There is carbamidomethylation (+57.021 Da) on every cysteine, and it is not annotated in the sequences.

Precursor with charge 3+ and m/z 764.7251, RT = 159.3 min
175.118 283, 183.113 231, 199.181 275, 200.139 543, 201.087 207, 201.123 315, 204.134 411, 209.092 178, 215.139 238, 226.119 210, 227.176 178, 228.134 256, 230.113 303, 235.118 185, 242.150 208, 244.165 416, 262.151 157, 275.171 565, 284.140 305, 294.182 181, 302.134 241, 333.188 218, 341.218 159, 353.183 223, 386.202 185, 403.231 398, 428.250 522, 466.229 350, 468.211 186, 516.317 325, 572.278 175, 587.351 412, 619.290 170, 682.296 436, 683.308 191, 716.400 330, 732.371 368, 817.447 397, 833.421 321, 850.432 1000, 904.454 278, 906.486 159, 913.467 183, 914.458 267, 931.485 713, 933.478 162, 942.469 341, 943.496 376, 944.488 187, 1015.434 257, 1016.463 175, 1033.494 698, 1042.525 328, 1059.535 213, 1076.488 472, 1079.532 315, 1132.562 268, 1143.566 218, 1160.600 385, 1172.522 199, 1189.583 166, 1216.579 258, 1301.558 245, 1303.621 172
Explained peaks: {"204.134": "y(2) +GK", "275.171": "y(3) +A", "403.231": "y(4) +Q", "516.317": "y(5) +L", "587.351": "y(6) +A", "294.182": "y(6)^2+", "716.400": "y(7) +E", "817.447": "y(8) +T", "931.485": "y(9) +N", "1059.535": "y(10) +Q", "1160.600": "y(11) +T", "619.290": "b(5)", "732.371": "b(6) +I", "833.421": "b(7) +T", "904.454": "b(8) +A", "1033.494": "b(9) +E", "1132.562": "b(10) +V", "386.202": "y(4)-NH3", "913.467": "y(9)-H2O", "914.458": "y(9)-NH3", "1042.525": "y(10)-NH3", "1143.566": "y(11)-NH3", "572.278": "y(11)-NH3^2+", "226.119": "b(2)-NH3", "1016.463": "b(9)-NH3", "1216.579": "b(11)-NH3", "183.113": "int VT-H2O", "200.139": "int NI-CO", "201.087": "int AE", "201.123": "int VT", "215.139": "int IT", "228.134": "int NI", "230.113": "int TQ", "242.150": "int LQ", "302.134": "int TAE"}
What it could be:
  NKFDNITAEVTQNTEALQAGK [90%]
Modified residues: none | Error: +6.2 ppm | Intensity explained: 57% | Protein: Zgc:92380 (zgc:92380, E7FAL7) | Protein positions: 251-271

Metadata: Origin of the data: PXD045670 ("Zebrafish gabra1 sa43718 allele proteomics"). The material is from Danio rerio. The sample: material: whole brain homogenate. Proteins were digested with trypsin. Run on Q Exactive.